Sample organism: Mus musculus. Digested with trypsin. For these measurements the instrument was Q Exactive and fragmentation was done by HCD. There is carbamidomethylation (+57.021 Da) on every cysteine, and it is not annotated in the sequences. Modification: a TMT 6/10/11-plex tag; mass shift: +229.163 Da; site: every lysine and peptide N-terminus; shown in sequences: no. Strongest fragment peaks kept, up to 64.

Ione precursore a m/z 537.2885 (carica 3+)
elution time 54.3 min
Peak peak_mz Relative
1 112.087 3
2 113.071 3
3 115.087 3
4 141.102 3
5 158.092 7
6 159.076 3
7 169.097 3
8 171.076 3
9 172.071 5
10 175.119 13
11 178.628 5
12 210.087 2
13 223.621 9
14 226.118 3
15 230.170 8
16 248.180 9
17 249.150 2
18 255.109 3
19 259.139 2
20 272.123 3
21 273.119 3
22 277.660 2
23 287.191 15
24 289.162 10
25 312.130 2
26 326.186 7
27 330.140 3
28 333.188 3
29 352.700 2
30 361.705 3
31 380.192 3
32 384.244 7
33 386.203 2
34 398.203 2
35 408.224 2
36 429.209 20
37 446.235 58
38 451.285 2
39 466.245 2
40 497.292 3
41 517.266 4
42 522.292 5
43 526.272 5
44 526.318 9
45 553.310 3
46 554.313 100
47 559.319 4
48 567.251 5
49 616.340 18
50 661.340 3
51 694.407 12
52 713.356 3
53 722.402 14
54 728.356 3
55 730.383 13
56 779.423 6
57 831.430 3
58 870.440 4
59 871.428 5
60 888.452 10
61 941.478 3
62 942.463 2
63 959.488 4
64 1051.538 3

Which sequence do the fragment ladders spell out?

A neutral mass of 1608.844 Da follows from the precursor at m/z 537.2885 with charge 3+.

From a start of water plus a proton (19.018), the y ions read from the C-terminal end:
y1 175.119: +156.101 = R
y3 333.188: +158.069 = tentatively A + S, or G + T, order unknown
y4 446.235: +113.047 = P(+15.99)
y5 559.319: +113.084 = L/I
y6 616.340: +57.021 = G
y7 730.383: +114.043 = N
y8 831.430: +101.047 = T
y9 888.452: +57.022 = G
y10 959.488: +71.036 = A
Last y ion to MH+: 650.36 = a gap, not read here

The b ladder begins at 1.007 (a proton) and is read from the N-terminus:
b1 287.191: +286.184 = G with the terminal +229.16
b2 384.244: +97.053 = P
b3 497.292: +113.048 = P(+15.99)
b4 554.313: +57.021 = G
b6 722.402: +168.089 = tentatively A + P, order unknown
b7 779.423: +57.021 = G
b? 1051.538: +272.115 = a gap, not read here

b 554.313 plus y 959.488 differs from the neutral mass plus two protons by 97.06 = P

Putting the steps together: GPP[Oxidation]GPAGTNGLP[Oxidation]<gap 158.069>R. This is not a full sequence. Leu and Ile weigh the same, so both are written L.

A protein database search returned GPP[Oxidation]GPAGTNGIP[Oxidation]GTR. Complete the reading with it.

158.069 Da is GT, whose residues add up to 158.069.
The peptide's calculated mass is 1608.842 Da.

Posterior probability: 90%
Ion assignments: {"175.119": "y1+", "333.188": "y3+", "446.235": "y4+", "223.621": "y4++", "559.319": "y5+", "616.340": "y6+", "730.383": "y7+", "831.430": "y8+", "888.452": "y9+", "959.488": "y10+", "287.191": "b1+", "384.244": "b2+", "497.292": "b3+", "554.313": "b4+", "722.402": "b6+", "779.423": "b7+", "1051.538": "b10+", "158.092": "y1-NH3+", "259.139": "y2-NH3+", "429.209": "y4-NH3+", "713.356": "y7-NH3+", "870.440": "y9-H2O+", "871.428": "y9-NH3+", "941.478": "y10-H2O+", "942.463": "y10-NH3+", "526.318": "a4+", "694.407": "a6+", "141.102": "int. PA-CO", "159.076": "int. GT", "169.097": "int. PA", "171.076": "int. P[Oxidation]G", "172.071": "int. NG", "226.118": "int. GPA", "255.109": "int. GTN-H2O", "272.123": "int. P[Oxidation]GT", "273.119": "int. GTN", "330.140": "int. GTNG", "386.203": "int. TNGI", "398.203": "int. NGIP[Oxidation]", "112.087": "Imm-R-NH3", "230.170": "cleaved tag"}